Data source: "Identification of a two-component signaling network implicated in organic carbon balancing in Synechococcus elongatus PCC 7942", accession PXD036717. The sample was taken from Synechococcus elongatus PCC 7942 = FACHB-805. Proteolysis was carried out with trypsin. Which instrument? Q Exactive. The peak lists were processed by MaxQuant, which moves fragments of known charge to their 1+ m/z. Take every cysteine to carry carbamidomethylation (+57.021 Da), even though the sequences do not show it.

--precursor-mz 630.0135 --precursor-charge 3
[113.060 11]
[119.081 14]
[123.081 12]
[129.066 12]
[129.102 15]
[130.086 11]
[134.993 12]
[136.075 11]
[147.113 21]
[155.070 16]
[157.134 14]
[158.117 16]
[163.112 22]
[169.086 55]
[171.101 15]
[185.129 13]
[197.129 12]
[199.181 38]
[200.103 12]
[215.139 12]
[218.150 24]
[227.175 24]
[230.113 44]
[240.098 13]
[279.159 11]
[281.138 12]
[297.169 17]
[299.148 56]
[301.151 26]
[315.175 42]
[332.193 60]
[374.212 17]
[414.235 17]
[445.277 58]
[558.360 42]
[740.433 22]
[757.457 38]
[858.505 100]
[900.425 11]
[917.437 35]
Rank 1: LLM[Oxidation]SQEQAITQAILNAK
Chance of being right: 0.99
PTMs: oxidation on M3
Molecular formula: C81H142N22O27S
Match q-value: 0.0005
Taxon: Synechococcus elongatus
Precursor neutral mass: 1887.019 Da
Assigned peaks:
m/z 147.113: y1+
m/z 218.150: y2+
m/z 332.193: y3+
m/z 445.277: y4+
m/z 558.360: y5+
m/z 757.457: y7+
m/z 858.505: y8+
m/z 227.175: b2+
m/z 374.212: b3+
m/z 917.437: b8+
m/z 129.102: y1-H2O+
m/z 130.086: y1-NH3+
m/z 740.433: y7-NH3+
m/z 199.181: a2+
m/z 157.134: int. AI-CO
m/z 185.129: int. AI
m/z 197.129: int. IT-H2O
m/z 200.103: int. QA
m/z 215.139: int. IT
m/z 230.113: int. TQ
m/z 301.151: int. TQA
m/z 414.235: int. QAIT